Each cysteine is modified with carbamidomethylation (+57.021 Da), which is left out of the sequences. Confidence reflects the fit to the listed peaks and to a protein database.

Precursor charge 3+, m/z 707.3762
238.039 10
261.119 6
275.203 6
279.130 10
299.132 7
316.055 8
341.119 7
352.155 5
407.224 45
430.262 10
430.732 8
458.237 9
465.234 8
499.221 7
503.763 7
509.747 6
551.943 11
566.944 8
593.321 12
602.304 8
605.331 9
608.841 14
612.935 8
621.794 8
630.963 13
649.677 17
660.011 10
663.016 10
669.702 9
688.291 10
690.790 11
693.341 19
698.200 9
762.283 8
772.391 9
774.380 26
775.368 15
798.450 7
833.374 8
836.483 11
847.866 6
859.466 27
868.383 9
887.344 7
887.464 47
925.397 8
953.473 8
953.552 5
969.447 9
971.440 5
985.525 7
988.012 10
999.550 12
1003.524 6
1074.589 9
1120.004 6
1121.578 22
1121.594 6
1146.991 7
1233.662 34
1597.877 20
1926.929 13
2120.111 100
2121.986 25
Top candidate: DLREPYIPHYTSLKPYK
Estimated confidence: fairly high
Theoretical neutral mass: 2119.1102 Da | Precursor error: -1.6 ppm | Matched intensity: 43% | Protein match: Ciliary microtubule inner protein 2A (Cimip2a, Q9D4K5) | Taxon: Mus musculus | Measured neutral mass: 2119.107 Da | Residues the ladder does not order: D1-Y6, P8-H9, S12-K14, P15-K17
Annotation: 2120.11 (prec); 887.46 (b(7)); 407.22 (y(3)); 1233.66 (y(10)); 859.47 (y(14)-H2O++); 774.38 (b(6)); 1121.58 (b(9)); 693.34 (b(11)++); 999.55 (y(8)); 836.48 (y(7)); 430.26 (internal-TSLK); 465.23 (internal-YTSL)

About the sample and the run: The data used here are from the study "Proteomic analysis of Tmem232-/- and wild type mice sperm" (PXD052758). The sample material stems from Mus musculus. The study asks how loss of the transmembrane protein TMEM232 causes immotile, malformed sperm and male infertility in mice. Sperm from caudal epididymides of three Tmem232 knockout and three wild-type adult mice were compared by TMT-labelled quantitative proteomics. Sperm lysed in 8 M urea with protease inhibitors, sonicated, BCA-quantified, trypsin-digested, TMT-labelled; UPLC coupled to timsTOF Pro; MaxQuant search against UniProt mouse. Conditions of this sample: material: sperm from caudal epididymis; time: 8 weeks old; multiplexed genotypes: Tmem232 knockout and wild type. Digestion of the proteins employed trypsin. What were the spectra measured on? timsTOF Pro. Where isotope peaks gave a fragment's charge, it was converted to its singly charged m/z.